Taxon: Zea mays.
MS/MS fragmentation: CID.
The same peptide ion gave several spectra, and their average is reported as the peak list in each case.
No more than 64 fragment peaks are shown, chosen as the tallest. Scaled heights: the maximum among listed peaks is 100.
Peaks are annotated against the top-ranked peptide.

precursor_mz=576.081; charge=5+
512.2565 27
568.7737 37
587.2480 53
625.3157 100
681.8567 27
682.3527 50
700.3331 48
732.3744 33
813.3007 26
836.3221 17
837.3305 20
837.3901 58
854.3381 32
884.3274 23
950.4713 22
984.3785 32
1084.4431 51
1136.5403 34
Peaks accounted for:
* 587.2480 = y5
* 700.3331 = y6
* 837.3901 = y7
* 950.4713 = y8
* 1136.5403 = y10
* 568.7737 = y10²⁺
* 625.3157 = y11²⁺
* 681.8567 = y12²⁺
* 732.3744 = y13²⁺
* 1084.4431 = b10
Proposed peptide: VMTAHPDC[Carbamidomethyl]ATLDTTILDALHIMHDGK (confidence 90%)
Cleavages seen: 9 of 25
Residues the ladder does not order: V1-T10, L11-T13, D17-A18, M22-K26